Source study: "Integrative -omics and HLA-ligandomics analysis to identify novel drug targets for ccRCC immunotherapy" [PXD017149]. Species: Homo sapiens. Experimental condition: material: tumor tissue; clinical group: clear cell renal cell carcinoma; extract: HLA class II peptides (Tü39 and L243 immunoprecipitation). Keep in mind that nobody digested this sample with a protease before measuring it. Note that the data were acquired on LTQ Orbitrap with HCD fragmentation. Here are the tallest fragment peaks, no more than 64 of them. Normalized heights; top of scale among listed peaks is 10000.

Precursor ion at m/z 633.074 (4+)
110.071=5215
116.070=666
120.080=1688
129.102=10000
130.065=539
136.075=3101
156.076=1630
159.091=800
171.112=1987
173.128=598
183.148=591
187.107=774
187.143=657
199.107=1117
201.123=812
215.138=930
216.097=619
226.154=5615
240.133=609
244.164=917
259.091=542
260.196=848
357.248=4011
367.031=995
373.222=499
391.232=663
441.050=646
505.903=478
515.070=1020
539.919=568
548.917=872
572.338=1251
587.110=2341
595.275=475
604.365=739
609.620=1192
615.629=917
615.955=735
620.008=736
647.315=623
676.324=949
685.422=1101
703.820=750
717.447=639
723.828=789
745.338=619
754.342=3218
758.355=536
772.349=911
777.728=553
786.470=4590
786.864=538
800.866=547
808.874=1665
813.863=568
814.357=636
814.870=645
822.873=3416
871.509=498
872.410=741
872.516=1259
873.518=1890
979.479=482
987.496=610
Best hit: TPTEKDEYACRVNHVTLSQPKI, probability 90%
Modified residues: none
Formula: C109H177N31O36S
Calculated mass: 2528.2693 Da
Bond coverage: 8 of 21
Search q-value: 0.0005
Protein: Beta-2-microglobulin (B2M, P61769)
Protein positions: 91-112
Taxon: Homo sapiens
Neutral mass: 2528.267 Da
Order taken from the database: T1-P2, T3-N13, S18-Q19, K21-I22
Peaks accounted for:
- 110.07: imm H
- 136.08: imm Y
- 171.11: a2
- 173.13: internal VT-CO
- 187.14: internal TL-CO
- 199.11: b2
- 201.12: internal VT
- 215.14: internal TL
- 216.10: internal SQ
- 226.15: internal PK
- 260.20: y2
- 357.25: y3
- 548.92: b14 3+
- 572.34: y5
- 615.63: b16 3+
- 685.42: y6
- 745.34: b13-H2O 2+
- 754.34: b13 2+
- 777.73: y20 3+
- 786.47: y7
- 813.86: b14-H2O 2+
- 814.36: b14-NH3 2+
- 822.87: b14 2+
- 872.41: b15 2+
- 979.48: b17 2+